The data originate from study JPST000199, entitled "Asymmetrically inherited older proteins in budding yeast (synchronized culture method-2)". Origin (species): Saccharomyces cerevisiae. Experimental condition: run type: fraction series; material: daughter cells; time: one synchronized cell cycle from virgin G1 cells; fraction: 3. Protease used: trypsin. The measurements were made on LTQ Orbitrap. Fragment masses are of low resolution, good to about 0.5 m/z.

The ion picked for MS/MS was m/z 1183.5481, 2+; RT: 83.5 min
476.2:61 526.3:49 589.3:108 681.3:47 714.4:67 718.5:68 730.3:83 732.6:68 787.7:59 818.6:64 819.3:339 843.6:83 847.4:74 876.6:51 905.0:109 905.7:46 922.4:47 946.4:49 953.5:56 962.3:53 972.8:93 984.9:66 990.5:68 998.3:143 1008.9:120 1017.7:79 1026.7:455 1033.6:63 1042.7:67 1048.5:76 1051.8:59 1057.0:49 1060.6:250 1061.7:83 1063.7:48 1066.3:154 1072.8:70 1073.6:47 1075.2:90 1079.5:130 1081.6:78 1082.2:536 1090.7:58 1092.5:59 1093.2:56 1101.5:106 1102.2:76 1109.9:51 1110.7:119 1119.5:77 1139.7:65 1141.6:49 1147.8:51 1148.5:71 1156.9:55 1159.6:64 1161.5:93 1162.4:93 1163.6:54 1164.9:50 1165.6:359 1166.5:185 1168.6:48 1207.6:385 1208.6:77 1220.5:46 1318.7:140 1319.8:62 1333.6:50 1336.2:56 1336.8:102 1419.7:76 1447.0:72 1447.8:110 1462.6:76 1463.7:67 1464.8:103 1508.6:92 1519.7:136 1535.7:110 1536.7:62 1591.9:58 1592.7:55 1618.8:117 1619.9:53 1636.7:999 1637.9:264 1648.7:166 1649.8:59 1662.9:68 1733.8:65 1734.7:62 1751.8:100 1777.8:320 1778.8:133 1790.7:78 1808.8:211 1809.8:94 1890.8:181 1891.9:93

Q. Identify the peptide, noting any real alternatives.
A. SVQGWGDTAQEFGREELEEAK - confident, 99%

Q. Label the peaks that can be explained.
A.
  476.2 y4
  589.3 y5
  730.3 b7
  819.3 y14(2+)
  847.4 y7
  876.6 y15(2+)
  905.0 y16(2+)
  998.3 y17(2+)
  1026.7 y18(2+)
  1060.6 y9
  1061.7 y9 iso1
  1075.2 b19(2+)
  1090.7 y19(2+)
  1110.7 b20(2+)
  1141.6 b11-18
  1159.6 b11
  1207.6 y10
  1208.6 y10 iso1
  1318.7 y11-18
  1319.8 y11-18 iso1
  1464.8 y12
  1519.7 b14
  1535.7 y13
  1536.7 y13 iso1
  1618.8 y14-18
  1619.9 y14-18 iso1
  1636.7 y14
  1637.9 y14 iso1
  1648.7 b15
  1649.8 b15 iso1
  1733.8 y15-18
  1751.8 y15
  1777.8 b16
  1778.8 b16 iso1
  1790.7 y16-18
  1808.8 y16
  1809.8 y16 iso1
  1890.8 b17
  1891.9 b17 iso1